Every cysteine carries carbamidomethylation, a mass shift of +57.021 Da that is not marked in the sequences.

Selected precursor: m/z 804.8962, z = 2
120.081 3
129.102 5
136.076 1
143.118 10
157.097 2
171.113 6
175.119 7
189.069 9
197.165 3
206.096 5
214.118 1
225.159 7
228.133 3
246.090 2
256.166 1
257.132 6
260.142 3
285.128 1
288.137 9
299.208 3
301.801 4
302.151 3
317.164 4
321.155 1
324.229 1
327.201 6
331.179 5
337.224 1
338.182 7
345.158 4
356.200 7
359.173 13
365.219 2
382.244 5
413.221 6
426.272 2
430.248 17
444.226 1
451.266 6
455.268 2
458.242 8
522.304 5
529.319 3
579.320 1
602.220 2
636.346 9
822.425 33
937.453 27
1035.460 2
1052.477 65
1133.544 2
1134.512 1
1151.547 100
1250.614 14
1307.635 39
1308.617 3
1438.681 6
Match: GLMGVVDDWNALYR (prob. 0.99)
Theoretical neutral mass: 1607.7766 Da; Error: +0.8 ppm; Matched intensity: 82%; Bonds covered: 12 of 13; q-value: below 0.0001; Taxon: Sordaria macrospora
Assigned peaks:
120.081 3 unknown
129.102 5 GV-CO internal
136.076 1 immonium Y
143.118 10 a2
157.097 2 GV internal
171.113 6 b2
175.119 7 y1
189.069 9 MG internal
197.165 3 unknown
206.096 5 unknown
214.118 1 unknown
225.159 7 unknown
228.133 3 unknown
246.090 2 unknown
256.166 1 GVV internal
257.132 6 unknown
260.142 3 unknown
285.128 1 unknown
288.137 9 MGV internal
299.208 3 unknown
301.801 4 unknown
302.151 3 b3
317.164 4 unknown
321.155 1 y2-NH3
324.229 1 unknown
327.201 6 unknown
331.179 5 a4
337.224 1 unknown
338.182 7 y2
345.158 4 unknown
356.200 7 unknown
359.173 13 b4
365.219 2 unknown
382.244 5 unknown
413.221 6 unknown
426.272 2 unknown
430.248 17 a5
444.226 1 unknown
451.266 6 y3
455.268 2 unknown
458.242 8 b5
522.304 5 y4
529.319 3 unknown
579.320 1 unknown
602.220 2 unknown
636.346 9 y5
822.425 33 y6
937.453 27 y7
1035.460 2 y8-NH3
1052.477 65 y8
1133.544 2 y9-H2O
1134.512 1 y9-NH3
1151.547 100 y9
1250.614 14 y10
1307.635 39 y11
1308.617 3 unknown
1438.681 6 y12

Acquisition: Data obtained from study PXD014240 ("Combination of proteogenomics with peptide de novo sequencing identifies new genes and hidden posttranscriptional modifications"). The sample derives from Sordaria macrospora. Sample conditions: strain: R19027 (wild type); genotype: wild type; genome: PRJNA391581; material: mycelium; time: 7 days; medium: BMM liquid medium; method: trypsin digestion, pH 8. Protein cleavage by trypsin.